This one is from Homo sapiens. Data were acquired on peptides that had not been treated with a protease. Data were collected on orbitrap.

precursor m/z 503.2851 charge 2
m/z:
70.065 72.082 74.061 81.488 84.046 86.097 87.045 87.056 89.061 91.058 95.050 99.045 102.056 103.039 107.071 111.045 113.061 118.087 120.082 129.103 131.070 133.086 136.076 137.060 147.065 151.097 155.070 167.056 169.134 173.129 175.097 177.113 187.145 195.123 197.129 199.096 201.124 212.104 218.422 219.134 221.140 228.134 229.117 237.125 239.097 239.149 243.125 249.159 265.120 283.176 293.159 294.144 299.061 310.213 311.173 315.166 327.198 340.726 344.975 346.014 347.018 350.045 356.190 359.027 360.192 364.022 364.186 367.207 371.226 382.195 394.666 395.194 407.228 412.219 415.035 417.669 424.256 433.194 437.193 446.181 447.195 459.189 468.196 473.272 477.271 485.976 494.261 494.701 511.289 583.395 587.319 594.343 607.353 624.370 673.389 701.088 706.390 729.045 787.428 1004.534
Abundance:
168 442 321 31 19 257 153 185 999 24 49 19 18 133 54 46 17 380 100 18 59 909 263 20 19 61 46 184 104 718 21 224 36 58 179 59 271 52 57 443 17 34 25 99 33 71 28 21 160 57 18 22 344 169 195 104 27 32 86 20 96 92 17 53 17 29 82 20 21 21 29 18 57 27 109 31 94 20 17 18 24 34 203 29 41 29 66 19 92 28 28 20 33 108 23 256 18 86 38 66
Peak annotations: 118.087 is y(1) +V | 219.134 is y(2) +T | 382.195 is y(3) +Y | 594.343 is y(5) +VI | 201.124 is b(2) +SL | 315.166 is b(3) +N | 412.219 is b(4) +P | 511.289 is b(5) +V | 624.370 is b(6) +I | 787.428 is b(7) +Y | 364.186 is y(3)-H2O | 477.271 is y(4)-H2O | 673.389 is y(6)-H2O | 395.194 is b(4)-NH3 | 494.261 is b(5)-NH3 | 607.353 is b(6)-NH3 | 173.129 is a(2) | 310.213 is int PVI | 311.173 is int NPV | 424.256 is int LNPV | 473.272 is int PVIY | 70.065 is immonium P | 72.082 is immonium V | 74.061 is immonium T | 86.097 is immonium L/I | 87.056 is immonium N | 136.076 is immonium Y
Best candidate: SLNPVIYTV
P(correct): 99%
Other candidates: nothing close
Modified residues: none
Chemical formula: C47H76N10O14
Error: +1.4 ppm
Bond coverage: 7 of 8
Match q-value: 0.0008
Protein match: Alpha-2C adrenergic receptor (ADRA2C, P18825)
Location: 431-439
Species: Homo sapiens
Residues the ladder does not order: S1-L2